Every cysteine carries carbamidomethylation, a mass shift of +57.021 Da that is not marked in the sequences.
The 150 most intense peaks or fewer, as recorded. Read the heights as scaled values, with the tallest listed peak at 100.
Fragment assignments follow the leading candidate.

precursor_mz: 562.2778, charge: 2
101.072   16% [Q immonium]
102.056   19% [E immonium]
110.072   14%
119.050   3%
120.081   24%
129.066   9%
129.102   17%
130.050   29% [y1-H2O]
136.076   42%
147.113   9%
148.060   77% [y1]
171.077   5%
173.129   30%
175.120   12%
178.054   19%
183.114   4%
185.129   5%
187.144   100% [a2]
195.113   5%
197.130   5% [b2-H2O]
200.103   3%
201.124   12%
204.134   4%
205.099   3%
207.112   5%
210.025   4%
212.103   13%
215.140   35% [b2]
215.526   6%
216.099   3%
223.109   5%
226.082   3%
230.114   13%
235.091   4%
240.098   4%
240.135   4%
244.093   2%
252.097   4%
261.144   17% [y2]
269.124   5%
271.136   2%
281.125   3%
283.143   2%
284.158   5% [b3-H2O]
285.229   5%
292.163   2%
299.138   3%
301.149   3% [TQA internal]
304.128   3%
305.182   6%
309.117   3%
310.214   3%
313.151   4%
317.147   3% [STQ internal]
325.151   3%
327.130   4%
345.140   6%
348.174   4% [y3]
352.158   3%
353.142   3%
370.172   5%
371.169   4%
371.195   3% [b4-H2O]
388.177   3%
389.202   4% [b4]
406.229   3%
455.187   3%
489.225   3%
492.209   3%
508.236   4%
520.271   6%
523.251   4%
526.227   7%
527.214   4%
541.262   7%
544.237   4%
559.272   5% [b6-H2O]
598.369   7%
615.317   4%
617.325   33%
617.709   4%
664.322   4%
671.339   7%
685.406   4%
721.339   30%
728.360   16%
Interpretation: TLSSSTQASIE, 0.70; or TLSSSTQASLE, 0.30
Precursor neutral mass: 1122.541 Da

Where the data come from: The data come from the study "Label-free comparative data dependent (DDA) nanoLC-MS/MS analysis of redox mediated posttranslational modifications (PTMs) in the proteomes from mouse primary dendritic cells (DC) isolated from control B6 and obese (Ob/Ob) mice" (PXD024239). Taxonomy: Mus musculus. The sample was digested using trypsin. Tandem mass spectra were obtained on Q Exactive HF.